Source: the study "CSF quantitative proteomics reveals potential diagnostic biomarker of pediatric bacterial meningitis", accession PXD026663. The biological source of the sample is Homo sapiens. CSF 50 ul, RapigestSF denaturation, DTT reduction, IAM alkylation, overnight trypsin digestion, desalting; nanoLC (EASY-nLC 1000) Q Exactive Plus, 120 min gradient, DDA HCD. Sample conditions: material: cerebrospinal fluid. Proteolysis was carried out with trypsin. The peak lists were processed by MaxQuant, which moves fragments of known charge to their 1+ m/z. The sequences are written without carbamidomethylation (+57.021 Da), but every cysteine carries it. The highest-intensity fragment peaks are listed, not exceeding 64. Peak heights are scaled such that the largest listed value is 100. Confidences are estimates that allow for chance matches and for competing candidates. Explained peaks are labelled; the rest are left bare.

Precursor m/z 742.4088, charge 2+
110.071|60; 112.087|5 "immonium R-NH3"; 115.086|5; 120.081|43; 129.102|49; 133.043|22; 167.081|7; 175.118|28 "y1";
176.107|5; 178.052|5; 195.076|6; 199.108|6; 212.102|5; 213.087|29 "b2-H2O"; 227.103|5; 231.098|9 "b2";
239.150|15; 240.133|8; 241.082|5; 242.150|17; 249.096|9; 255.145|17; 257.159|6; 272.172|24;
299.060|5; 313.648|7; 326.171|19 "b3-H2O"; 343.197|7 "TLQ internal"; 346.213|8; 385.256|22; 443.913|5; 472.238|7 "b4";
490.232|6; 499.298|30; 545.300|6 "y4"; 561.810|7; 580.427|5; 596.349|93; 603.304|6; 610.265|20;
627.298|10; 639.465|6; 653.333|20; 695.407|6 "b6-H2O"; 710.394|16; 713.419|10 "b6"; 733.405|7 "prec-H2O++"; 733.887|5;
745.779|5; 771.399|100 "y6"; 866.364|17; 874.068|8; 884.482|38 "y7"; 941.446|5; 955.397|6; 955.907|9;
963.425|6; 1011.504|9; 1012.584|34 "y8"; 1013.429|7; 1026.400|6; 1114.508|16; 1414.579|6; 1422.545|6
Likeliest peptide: ETLQKLPEEIQR (0.99)
Mods: none; Elemental formula: C64H110N18O22; Bond coverage: 6 of 11; From protein: Mannosyl-oligosaccharide 1,2-alpha-mannosidase IA (MAN1A1, P33908); Protein positions: 137-148; Species: Homo sapiens; Precursor neutral mass: 1482.803 Da; Order not shown by the fragments: E1-T2, L3-Q4, P7-E8, E9-Q11